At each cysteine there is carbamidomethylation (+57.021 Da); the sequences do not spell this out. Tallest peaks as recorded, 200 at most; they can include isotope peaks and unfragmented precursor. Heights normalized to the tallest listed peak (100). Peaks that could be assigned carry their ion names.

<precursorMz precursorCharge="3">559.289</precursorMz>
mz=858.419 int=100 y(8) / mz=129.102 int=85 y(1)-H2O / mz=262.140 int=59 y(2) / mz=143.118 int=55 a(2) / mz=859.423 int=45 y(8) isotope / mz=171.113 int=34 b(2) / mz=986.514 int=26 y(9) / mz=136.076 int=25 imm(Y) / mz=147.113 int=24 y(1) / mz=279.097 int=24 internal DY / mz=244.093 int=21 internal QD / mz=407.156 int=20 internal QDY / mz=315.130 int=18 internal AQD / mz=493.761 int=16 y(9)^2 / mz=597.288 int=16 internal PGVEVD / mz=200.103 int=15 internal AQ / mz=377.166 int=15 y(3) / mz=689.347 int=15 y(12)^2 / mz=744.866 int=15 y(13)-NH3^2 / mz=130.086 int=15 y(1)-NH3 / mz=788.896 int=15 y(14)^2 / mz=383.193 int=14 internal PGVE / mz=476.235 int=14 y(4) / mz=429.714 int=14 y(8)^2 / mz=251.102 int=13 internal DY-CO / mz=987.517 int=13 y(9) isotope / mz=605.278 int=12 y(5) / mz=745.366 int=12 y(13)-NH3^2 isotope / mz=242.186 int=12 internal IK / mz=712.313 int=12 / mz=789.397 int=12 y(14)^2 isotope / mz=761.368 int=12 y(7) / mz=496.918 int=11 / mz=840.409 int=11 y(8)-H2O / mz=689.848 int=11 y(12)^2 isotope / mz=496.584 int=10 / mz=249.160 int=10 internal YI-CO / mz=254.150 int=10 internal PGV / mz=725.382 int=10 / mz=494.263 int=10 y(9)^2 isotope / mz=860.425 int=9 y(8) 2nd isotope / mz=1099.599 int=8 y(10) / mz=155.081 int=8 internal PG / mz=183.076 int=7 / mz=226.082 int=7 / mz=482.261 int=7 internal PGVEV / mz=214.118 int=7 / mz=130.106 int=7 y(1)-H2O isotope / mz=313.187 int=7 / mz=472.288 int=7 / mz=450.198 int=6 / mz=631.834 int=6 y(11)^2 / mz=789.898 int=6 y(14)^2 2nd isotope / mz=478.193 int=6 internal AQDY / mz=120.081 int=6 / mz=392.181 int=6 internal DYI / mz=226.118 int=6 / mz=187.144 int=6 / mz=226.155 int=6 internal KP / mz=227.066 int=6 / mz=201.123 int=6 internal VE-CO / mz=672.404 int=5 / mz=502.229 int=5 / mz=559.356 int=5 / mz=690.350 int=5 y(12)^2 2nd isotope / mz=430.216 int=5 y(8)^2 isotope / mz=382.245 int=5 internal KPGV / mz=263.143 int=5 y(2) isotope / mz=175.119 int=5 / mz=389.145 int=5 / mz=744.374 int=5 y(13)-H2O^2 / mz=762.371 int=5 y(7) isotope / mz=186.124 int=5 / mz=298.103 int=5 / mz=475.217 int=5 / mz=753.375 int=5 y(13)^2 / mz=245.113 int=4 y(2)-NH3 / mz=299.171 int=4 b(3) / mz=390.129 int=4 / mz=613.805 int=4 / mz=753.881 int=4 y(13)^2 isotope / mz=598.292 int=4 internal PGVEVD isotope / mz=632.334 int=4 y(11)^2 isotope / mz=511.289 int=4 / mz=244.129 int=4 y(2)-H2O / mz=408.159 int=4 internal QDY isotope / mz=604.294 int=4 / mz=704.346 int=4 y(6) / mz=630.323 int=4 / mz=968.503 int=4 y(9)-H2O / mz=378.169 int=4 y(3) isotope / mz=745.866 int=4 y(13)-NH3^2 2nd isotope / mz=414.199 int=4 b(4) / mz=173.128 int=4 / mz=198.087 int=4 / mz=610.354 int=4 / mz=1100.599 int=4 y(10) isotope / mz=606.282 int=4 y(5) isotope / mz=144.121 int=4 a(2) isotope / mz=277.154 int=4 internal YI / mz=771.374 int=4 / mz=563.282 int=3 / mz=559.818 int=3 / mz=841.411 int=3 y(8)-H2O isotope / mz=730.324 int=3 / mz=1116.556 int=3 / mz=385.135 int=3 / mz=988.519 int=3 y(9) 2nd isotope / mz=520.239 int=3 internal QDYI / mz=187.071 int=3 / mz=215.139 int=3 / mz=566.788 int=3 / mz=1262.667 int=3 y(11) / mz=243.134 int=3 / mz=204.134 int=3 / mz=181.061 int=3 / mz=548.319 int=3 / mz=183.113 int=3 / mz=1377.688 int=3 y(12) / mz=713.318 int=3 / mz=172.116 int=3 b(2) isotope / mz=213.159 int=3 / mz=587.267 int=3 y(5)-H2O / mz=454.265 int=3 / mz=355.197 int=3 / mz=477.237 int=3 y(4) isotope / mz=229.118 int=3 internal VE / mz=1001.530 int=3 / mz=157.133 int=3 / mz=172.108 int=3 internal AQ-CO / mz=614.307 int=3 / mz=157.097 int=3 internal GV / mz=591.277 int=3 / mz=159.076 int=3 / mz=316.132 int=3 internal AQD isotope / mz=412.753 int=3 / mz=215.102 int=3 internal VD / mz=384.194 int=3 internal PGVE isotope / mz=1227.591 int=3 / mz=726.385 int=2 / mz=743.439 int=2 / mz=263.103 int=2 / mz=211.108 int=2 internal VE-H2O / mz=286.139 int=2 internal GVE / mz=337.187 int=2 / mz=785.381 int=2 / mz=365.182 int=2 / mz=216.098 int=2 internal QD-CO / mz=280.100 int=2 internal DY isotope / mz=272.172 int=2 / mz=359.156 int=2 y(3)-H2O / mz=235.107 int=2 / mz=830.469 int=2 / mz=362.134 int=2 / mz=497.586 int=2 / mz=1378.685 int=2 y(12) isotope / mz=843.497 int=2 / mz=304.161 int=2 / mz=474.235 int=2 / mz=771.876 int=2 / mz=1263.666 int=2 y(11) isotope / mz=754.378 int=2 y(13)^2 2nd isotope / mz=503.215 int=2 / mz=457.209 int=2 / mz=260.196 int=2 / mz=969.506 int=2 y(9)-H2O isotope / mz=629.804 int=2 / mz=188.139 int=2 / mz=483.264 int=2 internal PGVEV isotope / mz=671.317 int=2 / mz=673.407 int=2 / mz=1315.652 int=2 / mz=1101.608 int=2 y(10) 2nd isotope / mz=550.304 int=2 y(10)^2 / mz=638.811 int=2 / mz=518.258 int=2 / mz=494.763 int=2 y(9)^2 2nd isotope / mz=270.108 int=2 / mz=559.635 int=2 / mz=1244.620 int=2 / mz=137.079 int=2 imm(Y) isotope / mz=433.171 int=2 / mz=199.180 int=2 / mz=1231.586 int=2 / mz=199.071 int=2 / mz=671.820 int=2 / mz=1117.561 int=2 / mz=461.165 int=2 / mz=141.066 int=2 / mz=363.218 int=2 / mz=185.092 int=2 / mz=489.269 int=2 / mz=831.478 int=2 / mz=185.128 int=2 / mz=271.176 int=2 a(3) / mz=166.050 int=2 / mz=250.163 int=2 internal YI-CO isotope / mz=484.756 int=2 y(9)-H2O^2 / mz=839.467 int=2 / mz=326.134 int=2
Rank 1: VAQDYIKPGVEVDDK
Estimated confidence: very strong
PTMs: none
Molecular formula: C74H118N18O26
Theoretical neutral mass: 1674.8465 Da
Intensity explained: 76%
Cleavages seen: 14 of 14
Source protein: F420-non-reducing hydrogenase subunit A (mvhA, Q50783)
Position in protein: 413-427
Species: Methanothermobacter thermautotrophicus
Order not shown by the fragments: none

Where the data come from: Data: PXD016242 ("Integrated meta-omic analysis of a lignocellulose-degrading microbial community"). Sample details: organism: SEM1b microbial consortium (Ruminiclostridium thermocellum, Coprothermobacter proteolyticus, Methanothermobacter thermautotrophicus and others); material: cells from culture; medium: spruce cellulose medium; time: 23 h. Protease used: trypsin. Acquisition details: instrument Q Exactive, fragmentation HCD.